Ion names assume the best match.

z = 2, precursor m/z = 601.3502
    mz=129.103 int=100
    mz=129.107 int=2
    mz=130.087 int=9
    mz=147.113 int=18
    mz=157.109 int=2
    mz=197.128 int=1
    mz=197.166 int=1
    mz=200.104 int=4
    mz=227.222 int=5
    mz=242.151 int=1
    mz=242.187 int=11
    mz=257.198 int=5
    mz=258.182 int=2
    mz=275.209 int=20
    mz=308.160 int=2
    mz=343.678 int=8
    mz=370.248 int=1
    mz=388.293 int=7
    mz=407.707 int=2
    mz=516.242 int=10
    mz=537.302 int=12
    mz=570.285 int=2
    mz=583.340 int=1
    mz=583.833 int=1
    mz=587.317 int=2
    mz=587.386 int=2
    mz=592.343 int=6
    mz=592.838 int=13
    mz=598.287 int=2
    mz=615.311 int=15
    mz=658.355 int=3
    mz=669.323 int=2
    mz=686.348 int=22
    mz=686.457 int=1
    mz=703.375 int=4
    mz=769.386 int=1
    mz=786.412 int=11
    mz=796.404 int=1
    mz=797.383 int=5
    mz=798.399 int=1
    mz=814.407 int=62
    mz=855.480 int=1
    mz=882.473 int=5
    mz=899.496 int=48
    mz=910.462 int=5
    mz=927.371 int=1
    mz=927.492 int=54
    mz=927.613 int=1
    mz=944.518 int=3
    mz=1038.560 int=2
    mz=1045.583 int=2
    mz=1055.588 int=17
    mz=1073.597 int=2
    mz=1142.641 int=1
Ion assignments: 147.11 y1 | 275.21 y2 | 388.29 y3 | 587.39 y5 | 686.46 y6 | 1045.58 y9 | 516.24 b4 | 615.31 b5 | 308.16 b5++ | 686.35 b6 | 343.68 b6++ | 814.41 b7 | 407.71 b7++ | 927.49 b8 | 1055.59 b9 | 129.10 y1-H2O | 130.09 y1-NH3 | 257.20 y2-H2O | 258.18 y2-NH3 | 598.29 b5-NH3 | 669.32 b6-NH3 | 796.40 b7-H2O | 797.38 b7-NH3 | 910.46 b8-NH3 | 1038.56 b9-NH3 | 587.32 a5 | 658.36 a6 | 786.41 a7 | 899.50 a8 | 592.34 precursor-H2O++ | 592.84 precursor-NH3++ | 200.10 internal AQ | 242.15 internal QL | 242.19 internal LK | 370.25 internal QLK
Peptide call: RETEVAQLKK
Certainty: very high, 99%
Lower-ranked matches: nothing close
PTMs: none | Mass error: +2.7 ppm | Explained intensity: 90% | Bond coverage: 7 of 9 | Source protein: Myosin-9 isoform X1 (myh9b, A0AC58J082) | Protein's organism: Danio rerio | Observed mass: 1200.686 Da | Residues whose order the peaks leave open: E2-E4

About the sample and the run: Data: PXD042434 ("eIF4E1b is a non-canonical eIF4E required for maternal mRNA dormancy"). The sample is from Danio rerio. The digestion used trypsin. Fragmentation by HCD.